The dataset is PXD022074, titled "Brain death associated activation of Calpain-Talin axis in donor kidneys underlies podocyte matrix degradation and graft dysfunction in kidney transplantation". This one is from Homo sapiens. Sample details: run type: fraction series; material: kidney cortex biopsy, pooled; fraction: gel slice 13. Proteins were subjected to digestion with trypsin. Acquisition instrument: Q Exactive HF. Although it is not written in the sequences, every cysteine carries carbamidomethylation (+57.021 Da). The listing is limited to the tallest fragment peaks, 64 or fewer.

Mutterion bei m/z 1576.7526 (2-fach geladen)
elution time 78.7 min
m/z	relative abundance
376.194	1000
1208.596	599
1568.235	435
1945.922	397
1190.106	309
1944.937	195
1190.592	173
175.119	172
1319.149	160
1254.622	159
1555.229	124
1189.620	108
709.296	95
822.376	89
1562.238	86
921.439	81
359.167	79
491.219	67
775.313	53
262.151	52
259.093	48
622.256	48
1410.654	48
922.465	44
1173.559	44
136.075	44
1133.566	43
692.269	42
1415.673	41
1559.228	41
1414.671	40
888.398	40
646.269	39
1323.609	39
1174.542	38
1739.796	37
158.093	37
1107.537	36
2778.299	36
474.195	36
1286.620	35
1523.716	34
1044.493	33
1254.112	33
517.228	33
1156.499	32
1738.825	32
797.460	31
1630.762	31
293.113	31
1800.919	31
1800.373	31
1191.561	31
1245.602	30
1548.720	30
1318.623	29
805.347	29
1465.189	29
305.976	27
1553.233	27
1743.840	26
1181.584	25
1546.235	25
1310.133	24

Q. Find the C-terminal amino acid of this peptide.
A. R, that is, arginine.

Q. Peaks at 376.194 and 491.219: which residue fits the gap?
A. The peaks are 115.025 apart, matching aspartate (D) with residue mass 115.027.

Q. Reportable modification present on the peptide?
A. Yes, record cyclisation to pyroglutamate on the N-terminus.

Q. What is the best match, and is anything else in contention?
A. {"[Gln->pyro-Glu]-QLYEEEIRELQSQISDTSVVLSMDNSR": "99%"}

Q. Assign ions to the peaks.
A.
ion	m/z
imm. Y	136.075
y1-NH3	158.093
y1	175.119
EE internal	259.093
y2	262.151
YE internal	293.113
y3-NH3	359.167
y3	376.194
y4-NH3	474.195
y4	491.219
b4	517.228
y5	622.256
b5	646.269
y6-NH3	692.269
y6	709.296
b6	775.313
y7-NH3	805.347
y7	822.376
b7	888.398
y8	921.439
b8	1044.493
y10	1107.537
b9-NH3	1156.499
b9	1173.559
y21(2+)	1189.620
y11-H2O	1190.592
y11-NH3	1191.561
y11	1208.596
y22-NH3(2+)	1245.602
y22(2+)	1254.112
b10	1286.620
y23-NH3(2+)	1310.133
y23(2+)	1318.623
y12	1323.609
y13	1410.654
b11	1414.671
b11 iso1	1415.673
y14	1523.716
precursor-NH3(2+)	1568.235
y16	1738.825
b16	1944.937

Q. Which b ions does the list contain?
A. b4, b5, b6, b7, b8, b9, b10, b11 and b16.

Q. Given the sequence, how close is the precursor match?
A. The deviation from the calculated m/z of 1576.7562 is -2.3 ppm.

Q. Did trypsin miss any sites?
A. Yes, 1; the enzyme did not cut after R8.

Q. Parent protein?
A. Keratin, type II cytoskeletal 8 (KRT8, P05787), residues 226 to 252.